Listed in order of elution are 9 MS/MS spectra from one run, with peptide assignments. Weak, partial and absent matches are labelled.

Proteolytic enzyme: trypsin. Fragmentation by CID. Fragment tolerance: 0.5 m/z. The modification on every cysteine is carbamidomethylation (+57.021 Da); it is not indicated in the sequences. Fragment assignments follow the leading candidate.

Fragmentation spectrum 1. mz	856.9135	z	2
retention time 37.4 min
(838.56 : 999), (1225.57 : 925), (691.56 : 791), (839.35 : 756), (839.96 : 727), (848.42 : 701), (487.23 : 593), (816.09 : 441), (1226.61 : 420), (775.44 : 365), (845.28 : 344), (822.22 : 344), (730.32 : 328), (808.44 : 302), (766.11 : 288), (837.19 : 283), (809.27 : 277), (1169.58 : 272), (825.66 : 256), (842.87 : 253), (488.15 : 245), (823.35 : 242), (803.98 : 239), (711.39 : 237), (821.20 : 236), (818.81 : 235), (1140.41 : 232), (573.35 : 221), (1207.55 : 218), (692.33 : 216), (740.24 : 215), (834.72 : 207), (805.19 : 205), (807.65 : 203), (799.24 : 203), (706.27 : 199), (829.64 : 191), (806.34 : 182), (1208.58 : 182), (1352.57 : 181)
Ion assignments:
487.23 y4
730.32 y7
829.64 y8
1169.58 y11
821.20 y16²⁺
1225.57 b13
1207.55 b13-H2O
488.15 y4 iso1
1226.61 b13 iso1
Peptide: ALADTAENPVDGAPENK via the M+1 peak (moderate, 65%)

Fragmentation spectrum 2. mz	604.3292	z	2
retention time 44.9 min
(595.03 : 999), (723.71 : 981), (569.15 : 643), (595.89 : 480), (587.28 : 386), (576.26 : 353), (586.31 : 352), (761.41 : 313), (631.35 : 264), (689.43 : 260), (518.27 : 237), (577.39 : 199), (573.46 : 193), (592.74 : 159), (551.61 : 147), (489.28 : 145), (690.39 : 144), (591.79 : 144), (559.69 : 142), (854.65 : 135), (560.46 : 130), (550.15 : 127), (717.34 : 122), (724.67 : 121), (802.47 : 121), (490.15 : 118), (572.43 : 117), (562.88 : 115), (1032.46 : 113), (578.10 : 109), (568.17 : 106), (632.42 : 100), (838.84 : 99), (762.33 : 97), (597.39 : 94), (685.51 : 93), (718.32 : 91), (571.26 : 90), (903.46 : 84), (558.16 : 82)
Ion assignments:
489.28 y4
576.26 y5
689.43 y6
802.47 y7
518.27 b5
631.35 b6
903.46 b9
1032.46 b10
595.03 precursor-H2O²⁺
632.42 b6 iso1
690.39 y6 iso1
Peptide: AVAYLLSNAER via the M+1 peak (very high, 99%)
Backbone bonds with an ion: 6 of 10
Residues whose order the peaks leave open: A1-Y4, N8-A9

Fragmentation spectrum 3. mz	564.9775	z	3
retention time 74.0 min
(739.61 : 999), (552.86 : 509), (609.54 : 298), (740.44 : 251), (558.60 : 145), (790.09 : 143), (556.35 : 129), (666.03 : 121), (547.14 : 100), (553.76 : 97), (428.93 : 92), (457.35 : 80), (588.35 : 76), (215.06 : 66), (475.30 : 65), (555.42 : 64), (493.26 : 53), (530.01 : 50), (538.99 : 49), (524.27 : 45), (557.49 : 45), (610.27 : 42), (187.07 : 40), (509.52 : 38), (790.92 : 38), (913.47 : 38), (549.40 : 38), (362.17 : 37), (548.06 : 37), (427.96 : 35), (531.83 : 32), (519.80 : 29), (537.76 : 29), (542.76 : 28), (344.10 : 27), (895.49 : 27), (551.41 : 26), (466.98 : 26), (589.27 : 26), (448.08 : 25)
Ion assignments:
524.27 y9²⁺
552.86 y10²⁺
609.54 y11²⁺
666.03 y12²⁺
739.61 y13²⁺
790.09 y14²⁺
215.06 b2
362.17 b3
475.30 b4
588.35 b5
428.93 b8²⁺
457.35 b4-H2O
187.07 a2
558.60 precursor-H2O³⁺
589.27 b5 iso1
Peptide: ITFLIGPDVSAHFFK via the M+1 peak (high, 90%)
Backbone bonds with an ion: 7 of 14
Residues whose order the peaks leave open: P7-D8, V9-K15

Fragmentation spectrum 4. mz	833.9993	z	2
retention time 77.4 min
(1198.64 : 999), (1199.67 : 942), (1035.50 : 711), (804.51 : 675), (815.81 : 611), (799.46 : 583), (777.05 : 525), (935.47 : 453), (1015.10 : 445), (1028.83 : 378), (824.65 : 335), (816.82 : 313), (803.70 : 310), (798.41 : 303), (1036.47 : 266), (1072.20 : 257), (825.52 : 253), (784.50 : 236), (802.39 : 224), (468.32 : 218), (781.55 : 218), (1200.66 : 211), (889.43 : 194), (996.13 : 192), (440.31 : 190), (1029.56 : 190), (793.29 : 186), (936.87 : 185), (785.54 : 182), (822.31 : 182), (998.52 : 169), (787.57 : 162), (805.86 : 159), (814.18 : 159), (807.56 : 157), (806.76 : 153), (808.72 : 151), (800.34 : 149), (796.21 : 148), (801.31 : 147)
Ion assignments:
802.39 y8
889.43 y9
1198.64 y12
777.05 y16²⁺
468.32 b5
440.31 a5
824.65 precursor-H2O²⁺
1199.67 y12 iso1
Peptide: LLAGLPVLSGEGGLTLR via the M+1 peak (very low, 35%)

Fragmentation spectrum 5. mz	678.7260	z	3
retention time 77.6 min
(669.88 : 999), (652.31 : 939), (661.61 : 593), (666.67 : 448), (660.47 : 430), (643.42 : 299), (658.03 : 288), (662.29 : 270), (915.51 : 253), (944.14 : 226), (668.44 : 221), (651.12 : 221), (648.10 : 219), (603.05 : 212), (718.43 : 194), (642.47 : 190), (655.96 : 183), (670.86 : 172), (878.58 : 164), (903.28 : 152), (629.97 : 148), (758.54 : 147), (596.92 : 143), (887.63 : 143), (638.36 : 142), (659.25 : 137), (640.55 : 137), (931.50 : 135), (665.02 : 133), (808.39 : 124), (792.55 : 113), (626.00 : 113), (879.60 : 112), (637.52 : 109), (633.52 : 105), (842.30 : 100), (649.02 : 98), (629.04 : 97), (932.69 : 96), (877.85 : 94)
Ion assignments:
758.54 y7
638.36 b14²⁺
944.14 b20²⁺
Peptide: LFAVGTSASLIGTGVTNAIIK via the M+1 peak (low, 55%)

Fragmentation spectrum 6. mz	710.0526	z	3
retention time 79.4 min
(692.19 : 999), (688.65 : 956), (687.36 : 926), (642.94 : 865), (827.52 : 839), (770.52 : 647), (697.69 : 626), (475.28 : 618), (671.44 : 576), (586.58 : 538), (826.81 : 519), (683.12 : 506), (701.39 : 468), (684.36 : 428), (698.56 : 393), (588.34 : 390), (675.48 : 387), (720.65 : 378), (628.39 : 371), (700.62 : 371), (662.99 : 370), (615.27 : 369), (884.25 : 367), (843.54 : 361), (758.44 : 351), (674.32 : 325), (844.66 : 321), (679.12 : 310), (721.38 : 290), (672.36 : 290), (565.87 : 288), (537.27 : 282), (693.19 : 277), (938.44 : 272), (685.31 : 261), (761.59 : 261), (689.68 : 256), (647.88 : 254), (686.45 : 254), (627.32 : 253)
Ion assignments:
475.28 y4
588.34 y5
687.36 y6
843.54 y8
586.58 b10²⁺
642.94 b11²⁺
671.44 b12²⁺
770.52 b14²⁺
826.81 b15²⁺
884.25 b16²⁺
761.59 y14²⁺ or b14-H2O²⁺
Peptide: NIQHLFSESDLGVVLNTLK via the M+1 peak (high, 90%)
Backbone bonds with an ion: 7 of 18
Residues whose order the peaks leave open: N1-D10, T17-K19

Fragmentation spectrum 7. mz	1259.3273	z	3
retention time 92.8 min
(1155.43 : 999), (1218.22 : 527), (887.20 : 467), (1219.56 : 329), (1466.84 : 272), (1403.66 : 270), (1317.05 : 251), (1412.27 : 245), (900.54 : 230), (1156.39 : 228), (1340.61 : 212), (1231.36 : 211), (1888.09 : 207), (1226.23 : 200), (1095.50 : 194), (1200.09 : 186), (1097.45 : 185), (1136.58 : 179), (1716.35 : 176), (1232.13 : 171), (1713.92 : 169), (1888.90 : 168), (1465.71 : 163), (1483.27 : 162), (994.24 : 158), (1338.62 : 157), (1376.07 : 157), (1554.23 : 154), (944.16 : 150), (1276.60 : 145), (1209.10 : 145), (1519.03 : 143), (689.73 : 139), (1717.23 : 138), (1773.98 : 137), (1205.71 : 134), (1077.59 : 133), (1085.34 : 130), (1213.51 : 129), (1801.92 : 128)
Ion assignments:
900.54 y8
887.20 y18²⁺
994.24 y20²⁺
1155.43 y23²⁺
1219.56 y24²⁺
1276.60 y25²⁺
1340.61 y26²⁺
1376.07 y27²⁺
1483.27 y30²⁺
1554.23 y32²⁺
1716.35 y35²⁺
1095.50 b13
1465.71 b16
1888.09 b20
1077.59 b13-H2O
1888.90 b20 iso1
Peptide: ASANPLDAAAAAAELKPLLVN[+0.9840]PEGSGSGGDEPVVFGLLR via the M+1 peak (moderate, 80%) / ASANPLDAAAAAAELKPLLVNPEGSGSGGDEPVVFGLLR via the M+2 peak (very low, 5%)

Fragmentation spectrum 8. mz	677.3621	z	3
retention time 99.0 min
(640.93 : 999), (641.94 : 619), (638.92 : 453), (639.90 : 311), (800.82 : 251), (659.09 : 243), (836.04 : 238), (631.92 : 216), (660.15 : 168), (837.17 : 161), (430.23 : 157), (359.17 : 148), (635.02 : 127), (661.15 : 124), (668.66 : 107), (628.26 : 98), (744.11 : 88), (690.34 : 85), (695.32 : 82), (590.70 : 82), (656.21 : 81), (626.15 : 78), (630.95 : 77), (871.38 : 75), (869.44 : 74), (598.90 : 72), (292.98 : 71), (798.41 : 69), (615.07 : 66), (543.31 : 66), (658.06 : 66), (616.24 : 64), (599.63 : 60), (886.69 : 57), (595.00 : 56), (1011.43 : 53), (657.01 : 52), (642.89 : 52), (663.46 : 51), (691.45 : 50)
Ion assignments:
359.17 y3
430.23 y4
543.31 y5
690.34 y6
886.69 y19²⁺
628.26 b7
798.41 b9
869.44 b10
1011.43 b12
635.02 b15²⁺
744.11 b17²⁺
800.82 b18²⁺
836.04 b19²⁺
871.38 b20²⁺
590.70 b14-H2O²⁺ or b14-NH3²⁺
691.45 y6 iso1
Peptide: AADVEAAGLAAADAAAFLAALR via the M+1 peak (high, 90%)
Backbone bonds with an ion: 11 of 21
Residues whose order the peaks leave open: A1-D3, V4-A7, G8-L9, D13-A15, L21-R22

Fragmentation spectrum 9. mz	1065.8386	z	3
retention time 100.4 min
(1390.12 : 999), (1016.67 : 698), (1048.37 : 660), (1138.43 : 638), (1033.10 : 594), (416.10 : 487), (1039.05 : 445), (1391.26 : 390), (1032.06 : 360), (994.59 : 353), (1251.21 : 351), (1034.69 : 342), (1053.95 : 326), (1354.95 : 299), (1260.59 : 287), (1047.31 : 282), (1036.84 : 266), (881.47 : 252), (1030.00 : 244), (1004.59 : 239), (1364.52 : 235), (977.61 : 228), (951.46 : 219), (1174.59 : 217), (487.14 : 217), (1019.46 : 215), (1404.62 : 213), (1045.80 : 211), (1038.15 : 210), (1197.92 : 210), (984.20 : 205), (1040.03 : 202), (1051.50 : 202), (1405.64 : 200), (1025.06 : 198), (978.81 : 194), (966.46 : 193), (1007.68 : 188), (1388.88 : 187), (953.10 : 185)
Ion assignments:
416.10 y4
487.14 y5
1004.59 y10
1174.59 y12
1404.62 b13
1354.95 b27²⁺
1390.12 b28²⁺
1260.59 b25-H2O²⁺
1405.64 b13 iso1
Peptide: MPEDLFLDDADAASGN[+0.9840]SAAQGLLSFLGAPGSR via the M+1 peak (very low, 35%) / MPEDLFLDDADAASGNSAAQGLLSFLGAPGSR via the M+2 peak (very low, 15%) / MPEDLFLDDADAASGNSAAQ[+0.9840]GLLSFLGAPGSR via the M+1 peak (very low, 10%)